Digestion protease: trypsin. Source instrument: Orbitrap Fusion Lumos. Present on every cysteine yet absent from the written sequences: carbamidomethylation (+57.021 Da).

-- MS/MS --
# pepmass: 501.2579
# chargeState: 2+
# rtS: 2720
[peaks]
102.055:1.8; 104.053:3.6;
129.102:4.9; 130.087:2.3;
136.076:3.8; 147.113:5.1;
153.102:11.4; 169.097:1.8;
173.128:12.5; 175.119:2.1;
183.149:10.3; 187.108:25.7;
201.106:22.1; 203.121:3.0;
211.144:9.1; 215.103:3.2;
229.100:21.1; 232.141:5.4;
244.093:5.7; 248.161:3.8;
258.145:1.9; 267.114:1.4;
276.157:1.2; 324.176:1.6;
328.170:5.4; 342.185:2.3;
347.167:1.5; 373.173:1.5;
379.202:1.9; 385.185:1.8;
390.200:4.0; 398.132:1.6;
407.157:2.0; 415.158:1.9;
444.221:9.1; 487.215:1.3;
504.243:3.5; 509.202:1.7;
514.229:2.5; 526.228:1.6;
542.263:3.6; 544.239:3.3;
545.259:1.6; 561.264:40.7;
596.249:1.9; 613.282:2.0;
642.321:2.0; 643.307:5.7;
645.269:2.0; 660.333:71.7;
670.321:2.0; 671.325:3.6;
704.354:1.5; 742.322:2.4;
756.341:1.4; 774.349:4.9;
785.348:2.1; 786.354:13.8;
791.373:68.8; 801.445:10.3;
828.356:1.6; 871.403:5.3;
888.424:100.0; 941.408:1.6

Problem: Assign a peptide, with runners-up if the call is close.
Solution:
1. LPMVGNNEK (prob. 99%)

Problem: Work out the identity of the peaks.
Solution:
- 147.113: y1
- 276.157: y2
- 390.200: y3
- 504.243: y4
- 561.264: y5
- 660.333: y6
- 791.373: y7
- 888.424: y8
- 211.144: b2
- 342.185: b3
- 129.102: y1-18
- 130.087: y1-17
- 258.145: y2-18
- 373.173: y3-17
- 487.215: y4-17
- 544.239: y5-17
- 642.321: y6-18
- 643.307: y6-17
- 774.349: y7-17
- 871.403: y8-17
- 324.176: b3-18
- 183.149: a2
- 201.106: int(PM-28)
- 229.100: int(PM)
- 244.093: int(NE)
- 328.170: int(PMV)
- 385.185: int(VGNN)
- 415.158: int(GNNE)
- 102.055: E immonium
- 104.053: M immonium
Looks chimeric with: DVDGAYMTK (2+), giving b2 215.103, y2 248.161, y3 379.202, y4 542.263, y6 670.321, y7 785.348